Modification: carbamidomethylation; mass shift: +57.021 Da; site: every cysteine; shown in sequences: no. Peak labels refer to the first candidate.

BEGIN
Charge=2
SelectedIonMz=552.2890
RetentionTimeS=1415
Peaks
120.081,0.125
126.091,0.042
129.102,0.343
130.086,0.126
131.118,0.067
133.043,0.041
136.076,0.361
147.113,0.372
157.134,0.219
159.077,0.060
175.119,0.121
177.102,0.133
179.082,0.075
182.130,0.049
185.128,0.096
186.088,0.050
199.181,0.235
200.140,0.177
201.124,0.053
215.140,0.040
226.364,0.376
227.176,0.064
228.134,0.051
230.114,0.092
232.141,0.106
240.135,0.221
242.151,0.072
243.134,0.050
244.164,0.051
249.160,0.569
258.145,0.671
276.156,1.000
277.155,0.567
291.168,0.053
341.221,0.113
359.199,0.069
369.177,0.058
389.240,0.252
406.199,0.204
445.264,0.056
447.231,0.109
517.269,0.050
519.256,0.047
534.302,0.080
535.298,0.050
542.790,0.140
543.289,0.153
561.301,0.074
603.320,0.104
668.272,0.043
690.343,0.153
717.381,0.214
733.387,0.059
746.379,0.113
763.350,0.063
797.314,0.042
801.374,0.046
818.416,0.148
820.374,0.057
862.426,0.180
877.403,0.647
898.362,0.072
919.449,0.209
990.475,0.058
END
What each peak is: 175.119: y_1 | 232.141: y_2 | 447.231: y_5 | 603.320: y_7 | 763.350: y_8 | 820.374: y_9 | 877.403: y_10 | 990.475: y_11 | 227.176: b_2 | 341.221: b_4 | 199.181: a_2 | 133.043: imm C(cam)
Top candidate: LLGGCGVASGGR, very likely
Modified residues: only the fixed ones | Elemental formula: C44H78N16O15S | Calculated monoisotopic mass: 1102.5553 Da | Intensity explained: 17% | Bond coverage: 8 of 11 | Taxon: Homo sapiens | Observed mass: 1102.563 Da

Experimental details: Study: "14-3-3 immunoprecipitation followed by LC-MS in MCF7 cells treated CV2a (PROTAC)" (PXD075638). The sample was taken from Homo sapiens. The sample: strain: MCF7; material: cells; extract: pan-14-3-3 immunoprecipitation. The peptides result from digestion with trypsin. Mass spectrometer: Orbitrap Exploris 480. Fragmentation method: HCD.